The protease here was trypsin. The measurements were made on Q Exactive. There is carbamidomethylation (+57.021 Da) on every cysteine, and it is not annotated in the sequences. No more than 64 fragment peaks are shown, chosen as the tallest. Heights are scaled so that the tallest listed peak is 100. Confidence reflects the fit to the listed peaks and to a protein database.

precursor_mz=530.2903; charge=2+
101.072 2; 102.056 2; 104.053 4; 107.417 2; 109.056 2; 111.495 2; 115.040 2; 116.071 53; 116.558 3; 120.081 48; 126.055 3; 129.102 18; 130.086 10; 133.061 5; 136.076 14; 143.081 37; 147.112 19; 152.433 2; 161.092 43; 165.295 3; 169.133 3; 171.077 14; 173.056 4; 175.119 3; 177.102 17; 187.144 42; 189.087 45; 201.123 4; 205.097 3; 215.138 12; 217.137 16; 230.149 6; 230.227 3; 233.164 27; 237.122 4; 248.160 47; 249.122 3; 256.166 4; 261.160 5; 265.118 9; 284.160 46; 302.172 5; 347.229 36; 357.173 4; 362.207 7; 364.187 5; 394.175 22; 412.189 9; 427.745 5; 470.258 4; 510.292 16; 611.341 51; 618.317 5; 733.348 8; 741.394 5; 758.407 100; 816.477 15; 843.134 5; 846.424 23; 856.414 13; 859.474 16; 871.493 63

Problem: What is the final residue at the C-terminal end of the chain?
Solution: The residue is lysine (K).

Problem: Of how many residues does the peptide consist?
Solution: A total of 9 residues.

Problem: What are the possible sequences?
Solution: STLFTYVTK
Confidence in the match: very strong, 99%
Alternatives: nothing close

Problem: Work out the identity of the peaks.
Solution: 758.407 = y(6) | 871.493 = y(7) | 611.341 = y(5) | 120.081 = imm. F | 248.160 = y(2) | 284.160 = b(3)-H2O | 189.087 = b(2) | 161.092 = a(2) | 187.144 = internal TL-CO | 347.229 = y(3) | 233.164 = internal LF-CO | 394.175 = internal FTY-H2O | 147.112 = y(1) | 129.102 = y(1)-H2O | 510.292 = y(4) | 136.076 = imm. Y | 171.077 = b(2)-H2O | 215.138 = internal TL | 130.086 = y(1)-NH3 | 412.189 = internal FTY | 265.118 = internal TY | 362.207 = internal TLF | 230.149 = y(2)-H2O | 302.172 = b(3) | 261.160 = internal LF | 364.187 = internal TYV | 237.122 = internal TY-CO | 201.123 = internal VT | 249.122 = internal FT

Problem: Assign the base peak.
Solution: m/z 758.407, ion y(6), the last 6 residues (FTYVTK), charge 1+.

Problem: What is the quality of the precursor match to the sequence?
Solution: The expected m/z is 530.2897, making the error +1.2 ppm.

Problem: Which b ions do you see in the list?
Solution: b2 and b3.